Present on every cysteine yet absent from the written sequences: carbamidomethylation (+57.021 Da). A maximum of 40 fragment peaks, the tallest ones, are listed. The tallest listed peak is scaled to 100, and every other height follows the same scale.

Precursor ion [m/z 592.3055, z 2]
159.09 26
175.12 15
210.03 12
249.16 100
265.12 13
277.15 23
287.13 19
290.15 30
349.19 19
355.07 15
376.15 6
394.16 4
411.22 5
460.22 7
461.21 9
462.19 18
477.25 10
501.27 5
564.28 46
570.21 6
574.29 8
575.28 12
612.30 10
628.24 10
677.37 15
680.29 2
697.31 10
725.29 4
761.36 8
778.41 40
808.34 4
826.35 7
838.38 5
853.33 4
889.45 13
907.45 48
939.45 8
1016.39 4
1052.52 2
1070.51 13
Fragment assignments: 349.19: y3, 477.25: y4, 564.28: y5, 677.37: y6, 778.41: y7, 907.45: y8, 1070.51: y9, 277.15: b2, 460.22: y4-NH3, 1052.52: y9-H2O, 249.16: a2, 287.13: int. SQA, 376.15: int. YET-H2O, 394.16: int. YET
Suggested sequence: LYETISQAMK
Estimated probability: 0.99
Matched intensity: 57%
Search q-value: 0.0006
Residues the ladder does not order: A8-K10

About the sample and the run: Derived from Salmo salar. For digestion, trypsin was used. Spectrometer: Q Exactive.